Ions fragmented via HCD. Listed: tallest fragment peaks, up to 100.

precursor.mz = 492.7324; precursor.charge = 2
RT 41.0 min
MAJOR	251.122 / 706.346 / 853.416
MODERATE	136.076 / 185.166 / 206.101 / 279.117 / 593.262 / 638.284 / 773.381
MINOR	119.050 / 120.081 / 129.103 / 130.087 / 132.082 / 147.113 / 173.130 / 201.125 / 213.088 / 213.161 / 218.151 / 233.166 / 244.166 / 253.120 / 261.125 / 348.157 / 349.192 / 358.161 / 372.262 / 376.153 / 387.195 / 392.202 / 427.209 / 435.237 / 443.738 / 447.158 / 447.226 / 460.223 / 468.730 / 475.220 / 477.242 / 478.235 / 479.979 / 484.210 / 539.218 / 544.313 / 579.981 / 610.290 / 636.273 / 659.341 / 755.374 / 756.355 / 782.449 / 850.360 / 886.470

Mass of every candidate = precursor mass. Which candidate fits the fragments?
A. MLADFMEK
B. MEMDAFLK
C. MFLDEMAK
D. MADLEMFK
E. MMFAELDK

C (MFLDEMAK).

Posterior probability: 0.99
Ions assigned: 147.113 y1 +K, 218.151 y2 +A, 349.192 y3 +M, 478.235 y4 +E, 593.262 y5 +D, 706.346 y6 +L, 853.416 y7 +F, 427.209 y7++, 279.117 b2 +MF, 392.202 b3 +L, 636.273 b5 +DE, 129.103 y1-H2O, 130.087 y1-NH3, 201.125 y2-NH3, 460.223 y4-H2O, 251.122 a2, 358.161 internal LDE, 447.158 internal DEMA, 120.081 imm F